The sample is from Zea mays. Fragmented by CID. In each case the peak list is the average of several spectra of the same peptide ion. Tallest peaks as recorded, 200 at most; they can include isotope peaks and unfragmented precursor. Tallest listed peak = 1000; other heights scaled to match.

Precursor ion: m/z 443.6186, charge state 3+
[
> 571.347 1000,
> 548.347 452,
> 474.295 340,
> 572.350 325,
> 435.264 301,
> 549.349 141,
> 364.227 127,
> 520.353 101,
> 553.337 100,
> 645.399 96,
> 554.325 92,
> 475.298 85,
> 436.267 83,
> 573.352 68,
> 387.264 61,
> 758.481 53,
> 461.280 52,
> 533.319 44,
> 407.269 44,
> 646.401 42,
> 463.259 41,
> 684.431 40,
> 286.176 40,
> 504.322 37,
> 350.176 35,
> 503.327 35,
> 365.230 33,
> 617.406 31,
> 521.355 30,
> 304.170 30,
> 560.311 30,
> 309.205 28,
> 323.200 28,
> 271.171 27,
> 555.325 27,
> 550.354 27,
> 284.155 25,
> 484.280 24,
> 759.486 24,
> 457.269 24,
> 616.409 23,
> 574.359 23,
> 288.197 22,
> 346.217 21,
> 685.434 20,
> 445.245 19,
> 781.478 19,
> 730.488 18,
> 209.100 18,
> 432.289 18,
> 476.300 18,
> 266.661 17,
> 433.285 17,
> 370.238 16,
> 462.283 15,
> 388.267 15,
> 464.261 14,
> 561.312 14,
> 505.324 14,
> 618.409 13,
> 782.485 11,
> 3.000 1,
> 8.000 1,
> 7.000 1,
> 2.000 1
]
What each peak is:
mz,ion
288.197,y2 +LR
387.264,y3 +V
474.295,y4 +S
571.347,y5 +P
286.176,y5++
684.431,y6 +L
781.478,y7 +P
364.227,b3 +LLH
435.264,b4 +A
548.347,b5 +L
645.399,b6 +P
323.200,b6++
758.481,b7 +L
271.171,y2-NH3
370.238,y3-NH3
457.269,y4-NH3
553.337,y5-H2O
554.325,y5-NH3
346.217,b3-H2O
407.269,a4
520.353,a5
617.406,a6
730.488,a7
209.100,internal HA
284.155,internal PSV
365.230,b3 13C
388.267,y3 13C
436.267,b4 13C
475.298,y4 13C
476.300,y4 13C2
521.355,a5 13C
549.349,b5 13C
550.354,b5 13C2
555.325,y5-NH3 13C
572.350,y5 13C
573.352,y5 13C2
574.359,y5 13C3
618.409,a6 13C
646.401,b6 13C
685.434,y6 13C
759.486,b7 13C
782.485,y7 13C
Likeliest peptide: LLHALPLPSVLR - 0.99
Elemental formula: C63H109N17O14; Theoretical neutral mass: 1327.8340 Da; Backbone bonds with an ion: 8 of 11; Order not fixed by the main ion series: L1-H3, L11-R12